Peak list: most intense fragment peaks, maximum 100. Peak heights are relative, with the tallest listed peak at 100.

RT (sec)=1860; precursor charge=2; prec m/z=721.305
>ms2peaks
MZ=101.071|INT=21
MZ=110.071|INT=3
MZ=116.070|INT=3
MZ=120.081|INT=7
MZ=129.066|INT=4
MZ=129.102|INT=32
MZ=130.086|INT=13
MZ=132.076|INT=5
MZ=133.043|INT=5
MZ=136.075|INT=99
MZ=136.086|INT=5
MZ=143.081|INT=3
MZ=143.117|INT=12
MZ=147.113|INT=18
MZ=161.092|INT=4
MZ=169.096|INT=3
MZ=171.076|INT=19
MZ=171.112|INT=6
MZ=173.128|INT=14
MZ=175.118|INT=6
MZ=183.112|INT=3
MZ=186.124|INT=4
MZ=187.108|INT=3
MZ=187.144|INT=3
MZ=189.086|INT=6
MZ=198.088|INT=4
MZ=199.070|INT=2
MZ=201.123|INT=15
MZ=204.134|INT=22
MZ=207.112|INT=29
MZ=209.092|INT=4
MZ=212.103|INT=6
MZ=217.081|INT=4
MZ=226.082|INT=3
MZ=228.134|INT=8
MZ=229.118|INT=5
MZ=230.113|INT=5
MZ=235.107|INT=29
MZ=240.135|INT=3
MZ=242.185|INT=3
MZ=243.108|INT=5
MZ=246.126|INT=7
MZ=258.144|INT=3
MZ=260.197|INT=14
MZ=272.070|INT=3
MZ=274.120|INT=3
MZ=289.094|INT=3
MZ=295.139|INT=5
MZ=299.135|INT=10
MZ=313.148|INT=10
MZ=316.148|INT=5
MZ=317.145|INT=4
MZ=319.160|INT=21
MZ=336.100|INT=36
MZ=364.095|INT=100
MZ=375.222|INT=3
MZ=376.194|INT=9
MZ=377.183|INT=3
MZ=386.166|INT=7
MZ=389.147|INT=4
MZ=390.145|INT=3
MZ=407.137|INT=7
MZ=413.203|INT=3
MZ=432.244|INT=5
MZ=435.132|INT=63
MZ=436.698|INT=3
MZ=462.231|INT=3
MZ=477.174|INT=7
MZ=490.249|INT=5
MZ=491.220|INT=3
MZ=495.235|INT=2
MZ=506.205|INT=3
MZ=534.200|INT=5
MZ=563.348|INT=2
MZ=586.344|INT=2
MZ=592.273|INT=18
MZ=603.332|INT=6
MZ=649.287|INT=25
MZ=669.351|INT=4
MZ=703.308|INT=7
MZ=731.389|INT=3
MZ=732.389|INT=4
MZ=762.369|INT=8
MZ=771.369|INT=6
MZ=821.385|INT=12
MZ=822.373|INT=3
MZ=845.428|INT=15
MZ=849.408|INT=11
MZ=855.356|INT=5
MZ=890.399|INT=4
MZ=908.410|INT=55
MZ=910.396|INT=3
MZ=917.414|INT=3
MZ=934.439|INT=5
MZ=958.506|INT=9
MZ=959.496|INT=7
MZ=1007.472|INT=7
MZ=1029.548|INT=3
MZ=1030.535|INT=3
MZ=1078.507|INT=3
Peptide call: C[Pyro-carbamidomethyl]GYAVSTQC[Carbamidomethyl]IDGK
How sure: 70%
Neutral mass: 1440.595 Da
What each peak is: b3 = 364.095, imm(Y) = 136.075, b4 = 435.132, y8 = 908.410, a3 = 336.100, y1-H2O = 129.102, int. YA-CO = 207.112, int. YA = 235.107, y2 = 204.134, imm(Q) = 101.071, y3 = 319.160, int. ST-H2O = 171.076, y1 = 147.113, y5 = 592.273, int. ID-CO = 201.123, y1-NH3 = 130.086, y7 = 821.385, int. AV-CO = 143.117, int. STQ-H2O = 299.135, y6-NH3 = 703.308, a4 = 407.137, y9 = 1007.472, int. C[Carbamidomethyl]I-CO = 246.126, int. STQC[Carbamidomethyl] = 477.174, int. TQ-H2O = 212.103, int. AV = 171.112, int. ST = 189.086, b5 = 534.200, y4 = 432.244, int. ID = 229.118, imm(C(cam)) = 133.043, int. TQ = 230.113, y2-H2O = 186.124, int. C[Carbamidomethyl]ID = 389.147, int. STQ = 317.145, int. ST-CO = 161.092, y8-H2O = 890.399, int. QC[Carbamidomethyl] = 289.094, y2-NH3 = 187.108, int. AVS = 258.144, int. TQC[Carbamidomethyl] = 390.145, int. C[Carbamidomethyl]I = 274.120, y10 = 1078.507, a5 = 506.205, int. AVS-H2O = 240.135, y9-H2O++ = 495.235

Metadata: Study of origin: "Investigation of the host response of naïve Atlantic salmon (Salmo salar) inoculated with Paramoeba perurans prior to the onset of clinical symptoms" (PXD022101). This sample is of Salmo salar origin. Digestion: trypsin. Peptides were fragmented with HCD and the spectra were recorded on Q Exactive.